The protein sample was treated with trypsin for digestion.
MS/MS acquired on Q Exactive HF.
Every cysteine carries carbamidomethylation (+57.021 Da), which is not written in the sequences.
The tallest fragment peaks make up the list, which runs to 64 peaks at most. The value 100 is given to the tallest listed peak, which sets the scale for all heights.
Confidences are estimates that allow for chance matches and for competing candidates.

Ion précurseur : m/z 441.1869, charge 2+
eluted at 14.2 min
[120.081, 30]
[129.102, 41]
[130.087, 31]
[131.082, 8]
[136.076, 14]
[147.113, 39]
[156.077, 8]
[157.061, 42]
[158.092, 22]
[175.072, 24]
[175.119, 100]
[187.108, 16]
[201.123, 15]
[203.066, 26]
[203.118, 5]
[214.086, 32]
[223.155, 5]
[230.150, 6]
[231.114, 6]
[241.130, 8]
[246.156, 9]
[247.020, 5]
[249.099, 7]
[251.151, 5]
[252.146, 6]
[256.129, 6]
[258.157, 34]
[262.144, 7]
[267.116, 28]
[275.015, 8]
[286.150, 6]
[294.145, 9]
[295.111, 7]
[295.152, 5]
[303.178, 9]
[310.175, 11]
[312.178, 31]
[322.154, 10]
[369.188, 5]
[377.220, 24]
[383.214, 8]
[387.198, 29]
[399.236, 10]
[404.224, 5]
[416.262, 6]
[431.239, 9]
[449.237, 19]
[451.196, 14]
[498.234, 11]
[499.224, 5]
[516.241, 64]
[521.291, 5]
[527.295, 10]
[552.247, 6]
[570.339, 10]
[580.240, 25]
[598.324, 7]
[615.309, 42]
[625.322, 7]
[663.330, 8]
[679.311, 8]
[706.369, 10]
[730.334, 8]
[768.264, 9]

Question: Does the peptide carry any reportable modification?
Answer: Yes, the peptide is modified: oxidation on M6.

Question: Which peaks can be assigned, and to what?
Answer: 175.119 = y1 +R; 322.154 = y2 +M(+15.99); 451.196 = y3 +E; 580.240 = y4 +E; 679.311 = y5 +V; 203.066 = b2 +SD; 158.092 = y1-NH3; 258.157 = y2-CH4SO; 387.198 = y3-CH4SO; 516.241 = y4-CH4SO; 615.309 = y5-CH4SO; 730.334 = y6-CH4SO; 175.072 = a2

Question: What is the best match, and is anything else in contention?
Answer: SDVEEM(+15.99)R
How sure: 99%